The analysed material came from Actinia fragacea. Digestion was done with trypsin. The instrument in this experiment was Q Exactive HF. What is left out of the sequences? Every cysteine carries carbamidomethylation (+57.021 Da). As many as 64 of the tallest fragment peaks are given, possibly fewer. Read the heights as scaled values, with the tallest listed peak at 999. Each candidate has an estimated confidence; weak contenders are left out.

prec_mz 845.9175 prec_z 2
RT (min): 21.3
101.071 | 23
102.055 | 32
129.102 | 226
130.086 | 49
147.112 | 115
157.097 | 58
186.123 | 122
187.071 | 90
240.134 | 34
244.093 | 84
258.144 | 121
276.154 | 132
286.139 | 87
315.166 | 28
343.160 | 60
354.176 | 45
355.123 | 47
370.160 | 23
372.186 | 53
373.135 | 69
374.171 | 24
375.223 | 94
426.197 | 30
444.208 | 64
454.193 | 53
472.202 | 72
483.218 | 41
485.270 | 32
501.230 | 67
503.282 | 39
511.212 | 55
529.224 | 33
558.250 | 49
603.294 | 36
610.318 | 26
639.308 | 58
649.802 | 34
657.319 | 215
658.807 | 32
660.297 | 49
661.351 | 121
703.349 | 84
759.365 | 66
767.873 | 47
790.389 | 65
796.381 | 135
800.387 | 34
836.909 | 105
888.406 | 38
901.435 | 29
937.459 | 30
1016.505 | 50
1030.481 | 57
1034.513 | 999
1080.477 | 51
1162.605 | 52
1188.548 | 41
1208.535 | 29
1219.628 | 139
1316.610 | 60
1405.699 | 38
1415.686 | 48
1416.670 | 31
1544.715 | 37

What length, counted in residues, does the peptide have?
Peptide length = 16 residues.

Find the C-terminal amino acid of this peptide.
K (lysine).

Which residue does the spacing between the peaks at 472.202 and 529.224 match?
The residue matching the gap of 57.022 is glycine (G), residue mass 57.021.

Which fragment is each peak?
147.112 → y1
276.154 → y2
375.223 → y3
503.282 → y4
661.351 → y6
790.389 → y7
937.459 → y8
1034.513 → y9
1162.605 → y10
1219.628 → y11
610.318 → y11 2+
1405.699 → y13
703.349 → y13 2+
767.873 → y14 2+
796.381 → y15 2+
157.097 → b2
286.139 → b3
343.160 → b4
472.202 → b5
529.224 → b6
657.319 → b7
901.435 → b9
1030.481 → b10
1188.548 → b12
1316.610 → b13
658.807 → b13 2+
1415.686 → b14
1544.715 → b15
130.086 → y1-NH3
485.270 → y4-H2O
1016.505 → y9-H2O
759.365 → y14-NH3 2+
454.193 → b5-H2O
511.212 → b6-H2O
639.308 → b7-H2O
649.802 → b13-H2O 2+
129.102 → a2
258.144 → a3
315.166 → a4
444.208 → a5
501.230 → a6
836.909 → prec-H2O 2+
186.123 → int GK
187.071 → int GE
244.093 → int GEG
372.186 → int GEGK
373.135 → int GEGE
374.171 → int PFE
660.297 → int PFEGTQ
101.071 → imm(Q)
102.055 → imm(E)

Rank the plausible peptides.
VGEGEGKPFEGTQVEK [99%]

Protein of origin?
GFP-like non-fluorescent chromoprotein FP595 (LOC116302120, A0A6P8ILA5, Actinia tenebrosa), residues 27 to 42 (shared; other genes: 2).

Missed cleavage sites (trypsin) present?
There are none.